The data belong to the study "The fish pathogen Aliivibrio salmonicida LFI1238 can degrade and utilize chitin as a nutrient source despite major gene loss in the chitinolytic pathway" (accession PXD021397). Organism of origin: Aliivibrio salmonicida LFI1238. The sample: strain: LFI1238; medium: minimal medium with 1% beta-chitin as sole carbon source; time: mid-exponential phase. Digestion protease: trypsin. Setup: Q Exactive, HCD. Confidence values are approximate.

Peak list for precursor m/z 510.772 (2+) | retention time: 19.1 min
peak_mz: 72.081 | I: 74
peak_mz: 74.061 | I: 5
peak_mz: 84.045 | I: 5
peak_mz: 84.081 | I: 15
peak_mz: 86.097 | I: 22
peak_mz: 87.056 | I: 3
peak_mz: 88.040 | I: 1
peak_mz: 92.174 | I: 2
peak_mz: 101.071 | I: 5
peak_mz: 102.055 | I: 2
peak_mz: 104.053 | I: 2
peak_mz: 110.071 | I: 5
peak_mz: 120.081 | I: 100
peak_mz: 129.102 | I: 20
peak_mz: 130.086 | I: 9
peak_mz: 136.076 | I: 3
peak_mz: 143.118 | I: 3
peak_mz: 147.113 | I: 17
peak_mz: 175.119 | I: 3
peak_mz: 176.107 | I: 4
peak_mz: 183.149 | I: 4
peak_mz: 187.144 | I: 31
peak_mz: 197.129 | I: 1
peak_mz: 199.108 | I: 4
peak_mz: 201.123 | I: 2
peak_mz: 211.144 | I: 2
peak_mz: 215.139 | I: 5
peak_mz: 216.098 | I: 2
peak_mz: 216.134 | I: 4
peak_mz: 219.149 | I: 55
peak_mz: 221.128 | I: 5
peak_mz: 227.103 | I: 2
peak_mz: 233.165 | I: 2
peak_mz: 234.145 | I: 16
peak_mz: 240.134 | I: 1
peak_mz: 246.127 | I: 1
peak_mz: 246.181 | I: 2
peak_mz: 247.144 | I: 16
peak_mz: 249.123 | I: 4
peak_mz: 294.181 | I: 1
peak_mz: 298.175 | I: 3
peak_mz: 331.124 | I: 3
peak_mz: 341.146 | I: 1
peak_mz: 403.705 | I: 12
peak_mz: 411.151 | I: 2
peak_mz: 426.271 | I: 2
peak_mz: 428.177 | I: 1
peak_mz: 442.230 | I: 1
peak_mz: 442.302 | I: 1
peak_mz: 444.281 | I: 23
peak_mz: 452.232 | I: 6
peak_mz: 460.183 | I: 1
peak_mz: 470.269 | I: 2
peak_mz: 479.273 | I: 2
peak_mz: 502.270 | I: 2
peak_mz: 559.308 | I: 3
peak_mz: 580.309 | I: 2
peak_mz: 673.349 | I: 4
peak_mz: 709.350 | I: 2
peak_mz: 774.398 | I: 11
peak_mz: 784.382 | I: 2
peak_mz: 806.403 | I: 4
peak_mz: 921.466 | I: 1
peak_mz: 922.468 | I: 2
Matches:
1. VFTNDPISK - 0.99
Modified residues: none
Molecular formula: C46H73N11O15
Bonds covered: 7 of 8
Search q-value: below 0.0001
From protein: NADPH-flavin oxidoreductase (frp, B6EPX0)
Species: Aliivibrio salmonicida
Measured neutral mass: 1019.529 Da
Residues whose order the peaks leave open: P6-I7
Assignments:
peak_mz: 72.081 | I: 74 | id: immonium V
peak_mz: 74.061 | I: 5 | id: immonium T
peak_mz: 84.045 | I: 5 | id: ?
peak_mz: 84.081 | I: 15 | id: immonium K-17
peak_mz: 86.097 | I: 22 | id: immonium L/I
peak_mz: 87.056 | I: 3 | id: immonium N
peak_mz: 88.040 | I: 1 | id: immonium D
peak_mz: 92.174 | I: 2 | id: ?
peak_mz: 101.071 | I: 5 | id: ?
peak_mz: 102.055 | I: 2 | id: ?
peak_mz: 104.053 | I: 2 | id: ?
peak_mz: 110.071 | I: 5 | id: ?
peak_mz: 120.081 | I: 100 | id: immonium F
peak_mz: 129.102 | I: 20 | id: y1-18
peak_mz: 130.086 | I: 9 | id: y1-17
peak_mz: 136.076 | I: 3 | id: ?
peak_mz: 143.118 | I: 3 | id: ?
peak_mz: 147.113 | I: 17 | id: y1
peak_mz: 175.119 | I: 3 | id: ?
peak_mz: 176.107 | I: 4 | id: ?
peak_mz: 183.149 | I: 4 | id: PI-28 internal
peak_mz: 187.144 | I: 31 | id: ?
peak_mz: 197.129 | I: 1 | id: ?
peak_mz: 199.108 | I: 4 | id: ?
peak_mz: 201.123 | I: 2 | id: IS internal
peak_mz: 211.144 | I: 2 | id: PI internal
peak_mz: 215.139 | I: 5 | id: ?
peak_mz: 216.098 | I: 2 | id: TN internal
peak_mz: 216.134 | I: 4 | id: y2-18
peak_mz: 219.149 | I: 55 | id: a2
peak_mz: 221.128 | I: 5 | id: FT-28 internal
peak_mz: 227.103 | I: 2 | id: ?
peak_mz: 233.165 | I: 2 | id: ?
peak_mz: 234.145 | I: 16 | id: y2
peak_mz: 240.134 | I: 1 | id: ?
peak_mz: 246.127 | I: 1 | id: ?
peak_mz: 246.181 | I: 2 | id: ?
peak_mz: 247.144 | I: 16 | id: b2
peak_mz: 249.123 | I: 4 | id: FT internal
peak_mz: 294.181 | I: 1 | id: ?
peak_mz: 298.175 | I: 3 | id: PIS internal
peak_mz: 331.124 | I: 3 | id: TND internal
peak_mz: 341.146 | I: 1 | id: ?
peak_mz: 403.705 | I: 12 | id: ?
peak_mz: 411.151 | I: 2 | id: ?
peak_mz: 426.271 | I: 2 | id: y4-18
peak_mz: 428.177 | I: 1 | id: TNDP internal
peak_mz: 442.230 | I: 1 | id: ?
peak_mz: 442.302 | I: 1 | id: ?
peak_mz: 444.281 | I: 23 | id: y4
peak_mz: 452.232 | I: 6 | id: y8-18^2+
peak_mz: 460.183 | I: 1 | id: ?
peak_mz: 470.269 | I: 2 | id: ?
peak_mz: 479.273 | I: 2 | id: ?
peak_mz: 502.270 | I: 2 | id: ?
peak_mz: 559.308 | I: 3 | id: y5
peak_mz: 580.309 | I: 2 | id: ?
peak_mz: 673.349 | I: 4 | id: y6
peak_mz: 709.350 | I: 2 | id: ?
peak_mz: 774.398 | I: 11 | id: y7
peak_mz: 784.382 | I: 2 | id: ?
peak_mz: 806.403 | I: 4 | id: ?
peak_mz: 921.466 | I: 1 | id: y8
peak_mz: 922.468 | I: 2 | id: y8 isotope